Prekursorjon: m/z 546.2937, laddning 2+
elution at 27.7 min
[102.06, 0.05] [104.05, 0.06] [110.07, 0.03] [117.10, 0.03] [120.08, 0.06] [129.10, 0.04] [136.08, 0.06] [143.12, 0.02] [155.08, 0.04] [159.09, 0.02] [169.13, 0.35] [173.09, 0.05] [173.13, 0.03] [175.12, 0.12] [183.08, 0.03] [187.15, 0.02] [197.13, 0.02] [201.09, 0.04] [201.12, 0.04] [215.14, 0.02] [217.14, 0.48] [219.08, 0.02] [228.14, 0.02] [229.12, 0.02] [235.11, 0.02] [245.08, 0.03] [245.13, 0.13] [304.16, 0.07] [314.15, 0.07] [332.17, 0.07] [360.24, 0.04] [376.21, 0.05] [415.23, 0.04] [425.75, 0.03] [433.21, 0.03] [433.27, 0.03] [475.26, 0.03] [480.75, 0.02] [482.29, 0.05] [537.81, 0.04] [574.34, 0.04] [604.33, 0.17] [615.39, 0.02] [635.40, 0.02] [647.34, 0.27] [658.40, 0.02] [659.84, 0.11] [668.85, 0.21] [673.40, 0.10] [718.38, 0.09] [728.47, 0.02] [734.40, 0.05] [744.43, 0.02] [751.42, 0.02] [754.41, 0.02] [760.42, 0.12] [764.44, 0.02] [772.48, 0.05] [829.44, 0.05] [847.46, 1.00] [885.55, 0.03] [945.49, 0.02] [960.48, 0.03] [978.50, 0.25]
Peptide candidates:
1. IMSLTLEER, probability 0.99
Modified residues: none
Theoretical neutral mass: 1090.5692 Da
Error: +3.3 ppm
Source protein: L-threonine dehydratase catabolic TdcB (SAMN02745219_00760, A0A1M6CUN2)
Measured neutral mass: 1090.573 Da
Order not fixed by the main ion series: T5-L6
Ions assigned: 102.06: imm E | 104.05: imm M | 173.13: internal-SL-CO | 175.12: y1+ | 187.15: internal-LT-CO | 197.13: internal-LT-H2O | 201.12: internal-SL | 215.14: internal-LT | 217.14: a2+ | 219.08: internal-MS | 245.13: b2+ | 304.16: y2+ | 314.15: b3-H2O+ | 332.17: b3+ | 415.23: y7-H2O++ | 433.21: y3+ | 480.75: y8-H2O++ | 647.34: y5+ | 760.42: y6+ | 829.44: y7-H2O+ | 847.46: y7+ | 960.48: y8-H2O+ | 978.50: y8+

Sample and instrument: The sample originates from Desulfofundulus sp. TPOSR. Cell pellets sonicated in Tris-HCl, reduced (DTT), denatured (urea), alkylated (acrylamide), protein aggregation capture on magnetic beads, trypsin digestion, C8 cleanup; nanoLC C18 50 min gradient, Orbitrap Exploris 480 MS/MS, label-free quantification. Recorded for this sample: strain: TPOSR (DSM 110707); genome: GCF_011393055.1; material: cells; treatment: lactate (20 mM) as electron donor; time: mid-exponential phase. Proteins were digested with trypsin. The mass spectrometer used was Orbitrap Exploris 480, with HCD as the fragmentation method.